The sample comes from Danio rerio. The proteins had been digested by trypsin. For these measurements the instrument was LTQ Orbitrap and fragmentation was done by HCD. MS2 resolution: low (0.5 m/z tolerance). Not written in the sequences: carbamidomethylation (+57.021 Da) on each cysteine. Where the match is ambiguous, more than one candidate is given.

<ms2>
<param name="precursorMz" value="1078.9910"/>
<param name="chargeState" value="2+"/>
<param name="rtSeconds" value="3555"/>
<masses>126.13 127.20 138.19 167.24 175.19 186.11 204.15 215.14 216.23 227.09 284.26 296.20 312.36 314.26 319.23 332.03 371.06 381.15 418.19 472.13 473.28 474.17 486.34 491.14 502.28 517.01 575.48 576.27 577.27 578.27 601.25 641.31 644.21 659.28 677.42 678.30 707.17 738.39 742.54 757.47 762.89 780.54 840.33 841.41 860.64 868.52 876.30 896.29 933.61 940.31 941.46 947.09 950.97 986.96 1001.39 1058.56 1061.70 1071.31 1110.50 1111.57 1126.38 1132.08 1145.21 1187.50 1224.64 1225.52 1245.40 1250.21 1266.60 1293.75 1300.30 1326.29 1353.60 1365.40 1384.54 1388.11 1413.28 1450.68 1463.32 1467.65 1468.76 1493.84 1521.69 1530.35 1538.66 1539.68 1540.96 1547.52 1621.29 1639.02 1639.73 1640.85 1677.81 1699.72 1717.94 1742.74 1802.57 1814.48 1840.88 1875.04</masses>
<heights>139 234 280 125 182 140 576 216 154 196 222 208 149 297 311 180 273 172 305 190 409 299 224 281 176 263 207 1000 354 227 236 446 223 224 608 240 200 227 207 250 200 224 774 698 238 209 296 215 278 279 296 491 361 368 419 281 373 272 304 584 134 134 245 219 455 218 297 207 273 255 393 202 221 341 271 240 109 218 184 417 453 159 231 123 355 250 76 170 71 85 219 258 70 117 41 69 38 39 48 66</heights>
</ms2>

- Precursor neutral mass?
  Multiplying (m/z − 1.00728) by 2 gives a neutral mass of 2155.967 Da.

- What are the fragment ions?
  a2 at 127.20 | y2-18 at 186.11 | y2 at 204.15 | y3 at 319.23 | b4 at 371.06 | y4 at 418.19 | y5-17 at 502.28 | y6 at 576.27 | y6+i at 577.27 | b6-18 at 601.25 | y7-18 at 659.28 | y7 at 677.42 | y7+i at 678.30 | y8 at 840.33 | y11 at 1110.50 | y12 at 1224.64 | y12+i at 1225.52 | y14 at 1467.65 | y14+i at 1468.76 | y15-17 at 1521.69 | y15 at 1538.66 | y15+i at 1539.68 | y16 at 1639.73 | y16+i at 1640.85

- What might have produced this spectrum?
  GPESFTADQNGNVYTGTVDGK
Certainty: confident, 99%
Runners-up: none found